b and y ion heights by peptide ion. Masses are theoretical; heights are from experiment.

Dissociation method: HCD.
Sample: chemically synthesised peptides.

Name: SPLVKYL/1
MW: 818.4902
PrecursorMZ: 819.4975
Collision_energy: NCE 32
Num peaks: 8
185.092 14 b_2
295.165 7 y_2
298.176 100 b_3
397.245 42 b_4
423.260 33 y_3
522.329 7 y_4
525.340 10 b_5
688.403 31 b_6

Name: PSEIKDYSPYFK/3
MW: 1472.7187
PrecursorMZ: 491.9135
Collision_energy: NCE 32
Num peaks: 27
147.113 46 y_1
185.092 27 b_2
277.652 16 y_4++
294.181 75 y_2
314.135 54 b_3
321.168 2 y_5++
335.674 26 b_6++
417.206 8 b_7++
427.219 23 b_4
457.245 20 y_3
460.722 9 b_8++
509.248 15 b_9++
524.261 28 y_8++
554.297 100 y_4
580.803 19 y_9++
590.780 3 b_10++
641.329 47 y_5
645.324 8 y_10++
670.341 8 b_6
688.840 61 y_11++
804.393 32 y_6
833.404 5 b_7
919.420 64 y_7
920.436 39 b_8
1047.515 24 y_8
1160.599 7 y_9
1180.552 4 b_10

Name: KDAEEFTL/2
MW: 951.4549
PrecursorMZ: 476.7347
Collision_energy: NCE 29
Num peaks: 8
132.102 100 y_1
233.150 60 y_2
244.129 12 b_2
411.187 6 b_7++
444.209 7 b_4
573.251 55 b_5
720.320 77 b_6
821.368 54 b_7

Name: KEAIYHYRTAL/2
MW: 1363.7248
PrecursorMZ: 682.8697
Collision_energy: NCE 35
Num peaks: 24
132.102 3 y_1
203.139 2 y_2
258.145 14 b_2
329.182 18 b_3
380.709 14 y_6++
442.266 10 b_4
453.229 3 b_7++
460.288 14 y_4
462.240 13 y_7++
518.782 3 y_8++
531.280 3 b_8++
554.301 11 y_9++
581.804 3 b_9++
605.329 3 b_5
617.322 7 b_10++
618.822 4 y_10++
623.351 40 y_5
742.388 7 b_6
760.410 64 y_6
905.452 5 b_7
923.473 100 y_7
1036.557 24 y_8
1107.595 57 y_9
1236.637 29 y_10

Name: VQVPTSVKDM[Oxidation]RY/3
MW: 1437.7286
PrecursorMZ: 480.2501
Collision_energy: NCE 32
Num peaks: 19
182.081 2 y_1
228.134 75 b_2
327.203 6 b_3
338.182 2 y_2
364.673 3 y_5++
414.208 2 y_6++
457.724 13 y_7++
485.218 29 y_3
508.247 16 y_8++
556.774 100 y_9++
600.245 12 y_4
606.308 31 y_10++
629.335 3 b_11++
670.337 2 y_11++
728.340 18 y_5
827.408 7 y_6
914.440 17 y_7
1015.488 16 y_8
1112.541 18 y_9

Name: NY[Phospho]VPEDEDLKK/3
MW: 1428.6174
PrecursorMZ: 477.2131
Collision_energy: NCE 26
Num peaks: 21
147.113 8 y_1
194.650 2 y_3++
252.163 1 y_4++
275.208 2 y_2
316.684 3 y_5++
358.080 21 b_2
374.198 6 y_6++
388.292 5 y_3
438.719 1 y_7++
457.148 22 b_3
487.245 100 y_8++
503.319 7 y_4
536.780 22 y_9++
554.201 2 b_4
632.361 6 y_5
658.294 7 y_10++
683.244 2 b_5
747.388 12 y_6
798.271 2 b_6
876.431 4 y_7
973.484 10 y_8

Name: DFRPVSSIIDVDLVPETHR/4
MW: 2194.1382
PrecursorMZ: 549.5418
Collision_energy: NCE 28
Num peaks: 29
175.119 5 y_1
263.103 1 b_2
320.164 27 y_5++
369.698 2 y_6++
413.226 4 y_3
419.204 4 b_3
431.898 2 y_11+++
451.740 3 b_8++
483.754 6 y_8++
508.282 2 b_9++
533.288 7 y_9++
542.268 10 y_4
565.796 2 b_10++
590.801 12 y_10++
615.325 9 b_5
639.321 100 y_5
647.344 14 y_11++
674.349 3 b_18+++
702.357 6 b_6
738.389 13 y_6
789.389 29 b_7
851.473 6 y_7
902.473 26 b_8
966.500 8 y_8
1015.557 2 b_9
1065.569 2 y_9
1130.584 3 b_10
1180.596 2 y_10
1344.679 2 b_12

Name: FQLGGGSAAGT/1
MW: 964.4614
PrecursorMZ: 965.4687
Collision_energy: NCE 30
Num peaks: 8
276.134 100 b_2
389.218 20 b_3
577.258 18 y_8
647.315 14 b_7
690.342 42 y_9
718.352 31 b_8
789.389 30 b_9
846.410 9 b_10

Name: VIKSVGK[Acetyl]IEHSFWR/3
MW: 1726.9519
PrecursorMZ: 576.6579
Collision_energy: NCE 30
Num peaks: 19
175.119 7 y_1
213.160 11 b_2
366.682 3 y_5++
428.287 2 b_4
431.204 2 y_6++
508.267 6 y_3
567.338 1 b_10++
572.799 3 y_8++
595.299 12 y_4
601.309 30 y_9++
650.844 22 y_10++
694.359 76 y_11++
732.358 13 y_5
758.407 100 y_12++
814.949 7 y_13++
861.400 16 y_6
974.484 9 y_7
1144.590 1 y_8
1201.611 5 y_9

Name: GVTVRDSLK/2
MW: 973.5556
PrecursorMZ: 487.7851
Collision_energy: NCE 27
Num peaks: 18
147.113 71 y_1
157.097 26 b_2
258.145 9 b_3
260.197 10 y_2
347.229 48 y_3
358.190 2 b_7++
359.216 4 y_6++
409.740 61 y_7++
414.732 1 b_8++
459.274 10 y_8++
462.256 5 y_4
513.314 6 b_5
618.357 12 y_5
628.341 58 b_6
715.373 26 b_7
717.425 17 y_6
818.473 71 y_7
828.457 100 b_8

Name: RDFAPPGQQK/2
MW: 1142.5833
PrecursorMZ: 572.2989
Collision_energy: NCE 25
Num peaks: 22
147.113 29 y_1
272.135 16 b_2
275.171 26 y_2
294.150 7 b_5++
342.677 5 b_6++
371.188 2 b_7++
403.230 3 y_3
419.204 7 b_3
435.217 9 b_8++
460.251 4 y_4
490.241 100 b_4
499.246 14 b_9++
557.304 21 y_5
587.294 28 b_5
654.357 69 y_6
684.346 4 b_6
725.394 7 y_7
741.368 20 b_7
869.426 57 b_8
872.462 9 y_8
987.489 3 y_9
997.485 31 b_9

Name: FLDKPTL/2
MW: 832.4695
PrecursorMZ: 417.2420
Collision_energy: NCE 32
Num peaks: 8
132.102 8 y_1
261.160 4 b_2
330.202 100 y_3
376.187 2 b_3
458.297 12 y_4
573.324 30 y_5
686.408 14 y_6
702.382 2 b_6

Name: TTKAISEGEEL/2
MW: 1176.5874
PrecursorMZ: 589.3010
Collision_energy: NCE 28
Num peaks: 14
132.102 94 y_1
203.103 21 b_2
261.145 27 y_2
402.235 43 b_4
447.209 16 y_4
459.232 16 b_9++
515.319 68 b_5
602.351 17 b_6
663.283 19 y_6
731.393 27 b_7
788.415 32 b_8
917.457 100 b_9
975.499 25 y_9
1046.500 70 b_10

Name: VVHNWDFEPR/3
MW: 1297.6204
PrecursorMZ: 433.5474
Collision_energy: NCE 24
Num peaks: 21
136.589 2 y_2++
175.119 10 y_1
199.144 4 b_2
272.172 100 y_2
274.645 9 y_4++
318.666 7 b_5++
332.158 1 y_5++
336.203 8 b_3
376.180 27 b_6++
401.214 29 y_3
449.714 3 b_7++
450.246 9 b_4
548.283 68 y_4
550.749 12 y_8++
600.283 15 y_9++
636.325 7 b_5
663.310 17 y_5
751.352 32 b_6
849.389 3 y_6
898.421 10 b_7
963.432 6 y_7